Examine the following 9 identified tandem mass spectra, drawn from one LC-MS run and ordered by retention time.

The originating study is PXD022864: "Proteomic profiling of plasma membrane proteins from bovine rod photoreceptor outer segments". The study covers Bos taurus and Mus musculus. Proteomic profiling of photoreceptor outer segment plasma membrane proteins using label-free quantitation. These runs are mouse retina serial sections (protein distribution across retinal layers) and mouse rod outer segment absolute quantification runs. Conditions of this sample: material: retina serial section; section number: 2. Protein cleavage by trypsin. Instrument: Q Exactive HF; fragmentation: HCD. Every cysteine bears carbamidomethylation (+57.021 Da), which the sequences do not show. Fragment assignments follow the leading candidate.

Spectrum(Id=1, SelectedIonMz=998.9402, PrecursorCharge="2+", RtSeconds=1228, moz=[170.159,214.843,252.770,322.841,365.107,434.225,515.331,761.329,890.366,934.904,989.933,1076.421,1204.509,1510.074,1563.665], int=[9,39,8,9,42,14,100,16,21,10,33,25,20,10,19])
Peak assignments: 434.23 = y4; 761.33 = b7; 890.37 = b8 +E; 1076.42 = b10 +GE; 1204.51 = b11 +K; 1563.67 = b14 +ETE; 989.93 = precursor-H2O²⁺
Proposed peptide: RGEMTGEEGEKETETEGK
Confidence: fairly high, 90%
Lower-ranked matches: n/a
Error: -1.6 ppm
Backbone bonds with an ion: 5 of 17
Order taken from the database: R1-E7, G9-E10, E12-E14, T15-K18

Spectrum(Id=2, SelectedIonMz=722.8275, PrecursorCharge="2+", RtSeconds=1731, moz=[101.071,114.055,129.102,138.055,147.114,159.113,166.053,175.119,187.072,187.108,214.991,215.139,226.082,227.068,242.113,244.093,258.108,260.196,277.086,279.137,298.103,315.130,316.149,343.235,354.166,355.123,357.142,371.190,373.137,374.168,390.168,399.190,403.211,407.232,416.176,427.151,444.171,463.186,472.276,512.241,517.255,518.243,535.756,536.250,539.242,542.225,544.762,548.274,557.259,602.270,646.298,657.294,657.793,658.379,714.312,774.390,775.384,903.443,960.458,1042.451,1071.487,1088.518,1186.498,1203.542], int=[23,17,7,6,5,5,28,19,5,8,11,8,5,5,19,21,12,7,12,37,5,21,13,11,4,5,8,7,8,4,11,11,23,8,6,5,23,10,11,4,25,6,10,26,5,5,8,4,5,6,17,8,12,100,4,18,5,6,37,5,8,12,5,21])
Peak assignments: 175.12 = y1 +R; 403.21 = y3 +PM; 517.26 = y4 +N; 646.30 = y5 +E; 774.39 = y6 +K; 903.44 = y7 +E; 960.46 = y8 +G; 1088.52 = y9 +Q; 544.76 = y9²⁺; 1203.54 = y10 +D; 602.27 = y10²⁺; 114.06 = b1 +(+42.01)-A; 242.11 = b2 +Q; 357.14 = b3 +D; 542.23 = b5 +QG; 1042.45 = b9; 1071.49 = y9-NH3; 535.76 = y9-H2O²⁺; 536.25 = y9-NH3²⁺; 657.29 = y11-H2O²⁺; 657.79 = y11-NH3²⁺; 714.31 = precursor-NH3²⁺; 315.13 = int(QGE); 101.07 = Imm-Q
Proposed peptide: (+42.01)-AQDQGEKENPMR
Confidence: high, 99%
Lower-ranked matches: n/a
Error: -0.5 ppm
Backbone bonds with an ion: 10 of 11
Order taken from the database: P10-M11

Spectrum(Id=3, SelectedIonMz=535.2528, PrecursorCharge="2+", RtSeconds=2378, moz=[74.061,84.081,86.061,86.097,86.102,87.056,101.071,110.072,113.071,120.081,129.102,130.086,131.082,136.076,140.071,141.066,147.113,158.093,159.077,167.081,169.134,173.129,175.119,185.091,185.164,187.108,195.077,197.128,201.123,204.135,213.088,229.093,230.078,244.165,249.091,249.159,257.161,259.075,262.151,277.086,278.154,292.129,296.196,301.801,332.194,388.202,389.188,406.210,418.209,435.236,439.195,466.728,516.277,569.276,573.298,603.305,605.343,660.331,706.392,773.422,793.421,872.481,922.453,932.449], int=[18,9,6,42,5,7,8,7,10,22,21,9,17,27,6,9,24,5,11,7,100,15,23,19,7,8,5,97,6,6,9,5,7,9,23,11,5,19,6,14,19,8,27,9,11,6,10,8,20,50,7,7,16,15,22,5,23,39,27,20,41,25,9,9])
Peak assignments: 175.12 = y1 +R; 435.24 = y3 +PY; 605.34 = y5 +GL; 706.39 = y6 +T; 793.42 = y7 +S; 277.09 = b2 +M(+15.99)E; 158.09 = y1-NH3; 418.21 = y3-NH3; 213.09 = b2-CH4SO; 259.08 = b2-H2O; 249.09 = a2; 74.06 = Imm-T; 86.10 = Imm-L/I; 136.08 = Imm-Y
Proposed peptide: M(+15.99)ESTGLPYR
Confidence: high, 99%
Lower-ranked matches: n/a
Error: +0.0 ppm
Backbone bonds with an ion: 5 of 8
Order taken from the database: M1-E2, G5-L6, P7-Y8

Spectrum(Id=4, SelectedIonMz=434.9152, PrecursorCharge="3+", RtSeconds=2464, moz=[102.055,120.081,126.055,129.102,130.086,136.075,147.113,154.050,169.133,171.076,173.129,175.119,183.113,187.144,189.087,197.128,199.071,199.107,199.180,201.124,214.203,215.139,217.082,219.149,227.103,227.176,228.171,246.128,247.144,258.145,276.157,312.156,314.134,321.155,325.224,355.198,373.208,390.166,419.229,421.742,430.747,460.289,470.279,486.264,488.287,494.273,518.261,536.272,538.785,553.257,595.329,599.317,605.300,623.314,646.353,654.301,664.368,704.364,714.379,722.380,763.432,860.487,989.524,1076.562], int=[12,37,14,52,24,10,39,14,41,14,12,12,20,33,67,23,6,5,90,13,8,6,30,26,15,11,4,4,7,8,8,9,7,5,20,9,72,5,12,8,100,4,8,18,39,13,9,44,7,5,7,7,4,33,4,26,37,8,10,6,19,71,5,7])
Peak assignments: 147.11 = y1 +K; 276.16 = y2 +E; 373.21 = y3 +P; 536.27 = y4 +Y; 664.37 = y5 +K; 763.43 = y6 +V; 860.49 = y7 +P; 430.75 = y7²⁺; 989.52 = y8 +E; 1076.56 = y9 +S; 538.79 = y9²⁺; 595.33 = y10²⁺ +I; 227.18 = b2 +II; 129.10 = y1-H2O; 130.09 = y1-NH3; 258.15 = y2-H2O; 355.20 = y3-H2O; 518.26 = y4-H2O; 646.35 = y5-H2O; 421.74 = y7-H2O²⁺; 486.26 = y8-H2O²⁺; 199.18 = a2; 169.13 = int(PV-CO); 173.13 = int(IS-CO); 183.11 = int(IS-H2O); 189.09 = int(SE-CO); 197.13 = int(PV); 199.07 = int(SE-H2O); 199.11 = int(EP-CO); 201.12 = int(IS); 217.08 = int(SE); 227.10 = int(EP); 228.17 = int(VK); 314.13 = int(SEP); 325.22 = int(PVK); 390.17 = int(YPE); 488.29 = int(PVKY); 714.38 = int(PVKYPE); 102.06 = Imm-E; 136.08 = Imm-Y
Proposed peptide: IISEPVKYPEK
Confidence: high, 99%
Lower-ranked matches: n/a
Error: +0.5 ppm
Backbone bonds with an ion: 10 of 10
Order taken from the database: none

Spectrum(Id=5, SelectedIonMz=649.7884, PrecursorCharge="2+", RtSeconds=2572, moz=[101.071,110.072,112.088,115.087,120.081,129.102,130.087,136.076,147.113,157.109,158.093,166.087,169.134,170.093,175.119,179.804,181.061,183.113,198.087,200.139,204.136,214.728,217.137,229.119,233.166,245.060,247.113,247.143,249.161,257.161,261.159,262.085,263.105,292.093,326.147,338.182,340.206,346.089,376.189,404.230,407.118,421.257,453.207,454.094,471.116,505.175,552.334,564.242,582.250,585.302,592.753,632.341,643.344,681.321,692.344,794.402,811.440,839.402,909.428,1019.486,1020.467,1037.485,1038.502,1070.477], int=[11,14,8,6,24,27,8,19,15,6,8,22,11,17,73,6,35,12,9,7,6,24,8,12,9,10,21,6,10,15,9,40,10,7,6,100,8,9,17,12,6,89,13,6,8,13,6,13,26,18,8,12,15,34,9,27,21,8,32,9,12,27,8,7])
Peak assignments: 175.12 = y1 +R; 338.18 = y2 +Y; 453.21 = y3 +D; 582.25 = y4 +E; 681.32 = y5 +V; 794.40 = y6 +L; 909.43 = y7 +D; 1037.49 = y8 +Q; 262.09 = b2 +NM(+15.99); 505.18 = b4 +QD; 157.11 = y1-H2O; 158.09 = y1-NH3; 564.24 = y4-H2O; 1019.49 = y8-H2O; 1020.47 = y8-NH3; 198.09 = b2-CH4SO; 245.06 = b2-NH3; 326.15 = b3-CH4SO; 229.12 = int(DL); 101.07 = Imm-Q; 112.09 = Imm-R-NH3; 136.08 = Imm-Y
Proposed peptide: NM(+15.99)QDLVEDYR
Confidence: high, 99%
Lower-ranked matches: n/a
Error: +1.1 ppm
Backbone bonds with an ion: 8 of 9
Order taken from the database: N1-M2

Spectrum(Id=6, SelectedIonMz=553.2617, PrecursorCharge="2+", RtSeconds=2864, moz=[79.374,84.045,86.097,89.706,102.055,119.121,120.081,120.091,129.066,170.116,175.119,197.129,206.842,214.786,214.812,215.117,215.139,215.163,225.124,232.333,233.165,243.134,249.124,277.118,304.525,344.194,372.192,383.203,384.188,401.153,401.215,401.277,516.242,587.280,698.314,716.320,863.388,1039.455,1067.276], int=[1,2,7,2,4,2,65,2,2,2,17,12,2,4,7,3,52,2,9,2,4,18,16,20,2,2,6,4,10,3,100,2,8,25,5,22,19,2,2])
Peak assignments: 175.12 = y1 +R; 401.22 = y3 +PE; 516.24 = y4 +D; 587.28 = y5 +A; 716.32 = y6 +E; 863.39 = y7 +F; 243.13 = b2 +EL; 383.20 = y3-H2O; 384.19 = y3-NH3; 698.31 = y6-H2O; 225.12 = b2-H2O; 372.19 = b3-H2O; 102.06 = a1; 215.14 = a2; 249.12 = int(FE-CO); 277.12 = int(FE); 84.05 = Imm-E-H2O; 86.10 = Imm-L/I; 120.08 = Imm-F
Proposed peptide: ELFEADPER
Confidence: high, 99%
Lower-ranked matches: n/a
Error: +0.1 ppm
Backbone bonds with an ion: 6 of 8
Order taken from the database: E1-L2, P7-E8

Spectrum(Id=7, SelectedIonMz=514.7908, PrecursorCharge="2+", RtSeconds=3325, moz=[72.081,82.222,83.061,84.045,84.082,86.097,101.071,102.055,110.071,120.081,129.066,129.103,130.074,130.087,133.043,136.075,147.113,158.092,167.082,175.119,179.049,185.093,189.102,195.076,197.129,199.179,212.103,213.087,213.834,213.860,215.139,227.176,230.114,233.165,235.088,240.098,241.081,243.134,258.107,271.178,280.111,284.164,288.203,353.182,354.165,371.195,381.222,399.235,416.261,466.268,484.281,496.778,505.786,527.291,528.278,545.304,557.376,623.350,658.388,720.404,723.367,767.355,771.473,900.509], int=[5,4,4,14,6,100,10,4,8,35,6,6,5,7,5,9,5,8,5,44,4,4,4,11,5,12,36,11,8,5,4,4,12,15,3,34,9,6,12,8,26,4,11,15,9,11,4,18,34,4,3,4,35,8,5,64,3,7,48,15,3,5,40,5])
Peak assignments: 175.12 = y1 +R; 288.20 = y2 +L; 416.26 = y3 +Q; 545.30 = y4 +E; 658.39 = y5 +L; 771.47 = y6 +L; 900.51 = y7 +E; 258.11 = b2 +QE; 371.20 = b3 +L; 484.28 = b4 +L; 158.09 = y1-NH3; 271.18 = y2-NH3; 399.24 = y3-NH3; 527.29 = y4-H2O; 528.28 = y4-NH3; 240.10 = b2-H2O; 241.08 = b2-NH3; 353.18 = b3-H2O; 354.17 = b3-NH3; 466.27 = b4-H2O; 723.37 = b6-H2O; 101.07 = a1; 230.11 = a2; 505.79 = precursor-H2O²⁺; 199.18 = int(LL-CO); 215.14 = int(EL-CO); 227.18 = int(LL); 243.13 = int(EL); 84.05 = Imm-E-H2O; 86.10 = Imm-L/I; 102.06 = Imm-E
Proposed peptide: QELLEQLR
Confidence: high, 99%
Lower-ranked matches: n/a
Error: +0.8 ppm
Backbone bonds with an ion: 7 of 7
Order taken from the database: none

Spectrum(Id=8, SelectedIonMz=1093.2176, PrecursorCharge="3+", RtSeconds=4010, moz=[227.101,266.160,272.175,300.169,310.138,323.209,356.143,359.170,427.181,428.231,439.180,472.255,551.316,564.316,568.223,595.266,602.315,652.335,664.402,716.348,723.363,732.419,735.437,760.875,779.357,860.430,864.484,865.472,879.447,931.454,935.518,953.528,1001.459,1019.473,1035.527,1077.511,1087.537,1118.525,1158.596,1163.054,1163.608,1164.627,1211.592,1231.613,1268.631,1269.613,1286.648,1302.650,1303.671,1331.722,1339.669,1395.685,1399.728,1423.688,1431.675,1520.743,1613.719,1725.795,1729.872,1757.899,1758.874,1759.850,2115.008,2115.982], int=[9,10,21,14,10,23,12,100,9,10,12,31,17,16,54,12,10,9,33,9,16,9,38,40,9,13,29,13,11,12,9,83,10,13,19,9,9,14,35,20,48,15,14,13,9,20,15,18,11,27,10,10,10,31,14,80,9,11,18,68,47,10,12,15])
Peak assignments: 953.53 = y9; 1423.69 = y13; 1520.74 = y14 +P; 760.88 = y14²⁺; 2115.01 = y20; 1339.67 = y26²⁺; 359.17 = b3 +TAW; 472.26 = b4 +L; 1035.53 = b10; 1331.72 = b13 +KPA; 1757.90 = b17; 879.45 = b17²⁺; 1163.05 = b22²⁺; 935.52 = y9-H2O; 1302.65 = y25-NH3²⁺; 1087.54 = precursor-NH3³⁺; 227.10 = int(PE); 266.16 = int(HK); 272.18 = int(WL-CO); 300.17 = int(WL); 310.14 = int(PPD); 323.21 = int(PPK); 356.14 = int(PEE); 427.18 = int(APEE); 428.23 = int(WLQ); 439.18 = int(PPDE); 551.32 = int(PPKEV); 568.22 = int(PPDEE); 595.27 = int(PAPEEA); 664.40 = int(PPKEVL)
Proposed peptide: TAWLQGGLAHKPAPEEAPPDEEPPKEVLAEA
Confidence: fairly high, 90%
Lower-ranked matches: n/a
Error: +0.2 ppm
Backbone bonds with an ion: 9 of 30
Order taken from the database: T1-W3, G6-H10, P12-A13, P14-A17, P19-E22, P23-A31

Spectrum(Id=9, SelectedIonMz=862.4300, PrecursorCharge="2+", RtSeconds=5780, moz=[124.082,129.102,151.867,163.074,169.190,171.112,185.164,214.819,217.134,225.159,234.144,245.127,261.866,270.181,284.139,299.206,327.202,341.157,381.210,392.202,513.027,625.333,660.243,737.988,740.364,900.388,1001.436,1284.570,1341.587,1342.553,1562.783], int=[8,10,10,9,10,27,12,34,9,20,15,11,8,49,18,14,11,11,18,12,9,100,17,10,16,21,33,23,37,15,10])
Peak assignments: 234.14 = y2 +SK; 381.21 = y3 +F; 625.33 = y5 +PF; 740.36 = y6 +D; 900.39 = y7 +C; 1001.44 = y8 +T; 1284.57 = y10 +PW; 1341.59 = y11 +G; 171.11 = b2 +IG; 270.18 = b3 +V; 129.10 = y1-H2O; 217.13 = int(PF-CO); 245.13 = int(PF); 284.14 = int(PW); 327.20 = int(GVIG); 341.16 = int(GPW); 660.24 = int(PWTCD)
Proposed peptide: IGVIGPWTCDPFFSK
Confidence: high, 99%
Lower-ranked matches: n/a
Error: +0.9 ppm
Backbone bonds with an ion: 10 of 14
Order taken from the database: I1-G2, P6-W7, P11-F12, S14-K15